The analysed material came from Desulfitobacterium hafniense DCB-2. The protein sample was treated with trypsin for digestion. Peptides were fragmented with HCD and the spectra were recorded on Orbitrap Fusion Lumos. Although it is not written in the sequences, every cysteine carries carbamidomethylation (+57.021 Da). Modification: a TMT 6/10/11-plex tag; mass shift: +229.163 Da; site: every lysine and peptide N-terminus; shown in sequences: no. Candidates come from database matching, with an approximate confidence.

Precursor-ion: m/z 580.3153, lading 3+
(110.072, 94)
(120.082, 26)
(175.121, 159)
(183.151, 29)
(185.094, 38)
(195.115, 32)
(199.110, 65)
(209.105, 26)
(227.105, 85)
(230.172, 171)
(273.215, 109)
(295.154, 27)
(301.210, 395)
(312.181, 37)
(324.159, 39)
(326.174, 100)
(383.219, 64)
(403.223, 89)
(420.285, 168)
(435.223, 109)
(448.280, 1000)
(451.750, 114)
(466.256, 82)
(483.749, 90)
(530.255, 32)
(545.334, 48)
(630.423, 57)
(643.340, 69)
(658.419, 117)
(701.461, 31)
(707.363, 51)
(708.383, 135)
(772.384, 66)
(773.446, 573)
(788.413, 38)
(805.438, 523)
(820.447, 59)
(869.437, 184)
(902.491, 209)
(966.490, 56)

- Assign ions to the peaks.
  110.07 → immonium H
120.08 → immonium F
175.12 → y1
195.12 → internal-PP
199.11 → internal-PE-28
209.11 → internal-AH
227.11 → internal-PE
230.17 → whole tag
273.22 → a1
295.15 → y2-17
301.21 → b1
312.18 → y2
324.16 → internal-PPE
326.17 → internal-PLD
383.22 → y3
403.22 → y7-64^2+
420.29 → a2
435.22 → y7^2+
448.28 → b2
451.75 → y8-64^2+
466.26 → y4-64
483.75 → y8^2+
530.26 → y4
545.33 → b3
630.42 → a4
643.34 → y5
658.42 → b4
708.38 → y6-64
772.38 → y6
773.45 → b5
805.44 → y7-64
869.44 → y7
902.49 → y8-64
966.49 → y8

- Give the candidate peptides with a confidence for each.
  AFPLDPPELM[Oxidation]AHR
Confidence in the match: confident

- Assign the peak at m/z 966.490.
  For m/z 966.490, the assignment is y8: the last 8 residues (PPELMAHR), charge 1+.

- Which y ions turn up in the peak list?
  y1, y2, y3, y4, y5, y6, y7 and y8.

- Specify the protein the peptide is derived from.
  Nicotinate-nucleotide--dimethylbenzimidazole phosphoribosyltransferase (cobT, B8G2F3), residues 135 to 147.